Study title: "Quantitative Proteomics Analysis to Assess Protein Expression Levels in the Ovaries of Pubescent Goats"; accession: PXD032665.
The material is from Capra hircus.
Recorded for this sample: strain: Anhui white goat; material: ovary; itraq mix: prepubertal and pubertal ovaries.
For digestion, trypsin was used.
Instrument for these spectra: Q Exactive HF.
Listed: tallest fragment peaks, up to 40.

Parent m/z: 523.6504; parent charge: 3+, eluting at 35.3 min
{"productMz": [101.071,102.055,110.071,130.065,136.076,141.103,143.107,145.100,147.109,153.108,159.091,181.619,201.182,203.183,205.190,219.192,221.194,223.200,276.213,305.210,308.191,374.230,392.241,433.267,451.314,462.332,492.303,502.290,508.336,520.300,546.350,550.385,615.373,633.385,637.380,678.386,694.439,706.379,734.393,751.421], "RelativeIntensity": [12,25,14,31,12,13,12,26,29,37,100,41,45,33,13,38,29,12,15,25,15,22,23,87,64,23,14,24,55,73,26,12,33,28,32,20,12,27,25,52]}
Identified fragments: 451.314 y1+, 550.385 y2+, 694.439 y4+, 433.267 b1+, 546.350 b2+, 633.385 b3+, 615.373 b3-H2O+, 101.071 immonium Q, 102.055 immonium E, 305.210 intact tag
Proposed peptides:
1. [iTRAQ8plex]-QISLEGSVK[iTRAQ8plex]: high
Chemical formula: C55[13C]14H121N17[15N]2O21 | Monoisotopic mass: 1567.9395 Da | Error: -6.4 ppm | Bonds covered: 6 of 8 | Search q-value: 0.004 | Precursor neutral mass: 1567.929 Da